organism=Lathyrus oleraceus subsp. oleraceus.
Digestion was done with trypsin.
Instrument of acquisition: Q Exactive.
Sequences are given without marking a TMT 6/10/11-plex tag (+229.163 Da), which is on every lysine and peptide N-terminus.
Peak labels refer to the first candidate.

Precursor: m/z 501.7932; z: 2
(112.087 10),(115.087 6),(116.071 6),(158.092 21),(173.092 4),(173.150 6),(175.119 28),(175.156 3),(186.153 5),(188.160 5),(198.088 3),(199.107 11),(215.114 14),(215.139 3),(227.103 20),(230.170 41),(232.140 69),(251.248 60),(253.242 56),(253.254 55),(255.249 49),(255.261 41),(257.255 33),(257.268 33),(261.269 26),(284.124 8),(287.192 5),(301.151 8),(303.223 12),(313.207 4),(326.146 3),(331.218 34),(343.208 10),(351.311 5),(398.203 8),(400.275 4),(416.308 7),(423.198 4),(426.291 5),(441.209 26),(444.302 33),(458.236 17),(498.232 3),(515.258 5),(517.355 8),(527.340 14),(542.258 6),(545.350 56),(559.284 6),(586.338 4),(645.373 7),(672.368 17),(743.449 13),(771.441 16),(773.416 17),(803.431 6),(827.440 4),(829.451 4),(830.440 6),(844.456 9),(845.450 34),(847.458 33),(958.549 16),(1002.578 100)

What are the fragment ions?
175.12 y_1+
232.14 y_2+
458.24 y_4+
559.28 y_5+
672.37 y_6+
331.22 b_1+
444.30 b_2+
545.35 b_3+
771.44 b_5+
158.09 y_1-NH3+
215.11 y_2-NH3+
441.21 y_4-NH3+
542.26 y_5-NH3+
426.29 b_2-H2O+
527.34 b_3-H2O+
303.22 a_1+
416.31 a_2+
517.36 a_3+
743.45 a_5+
1002.58 p+
284.12 int. PEG
112.09 imm. R-NH3
230.17 tag ion

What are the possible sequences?
TITPEGR 99%

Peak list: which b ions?
b1, b2, b3 and b5.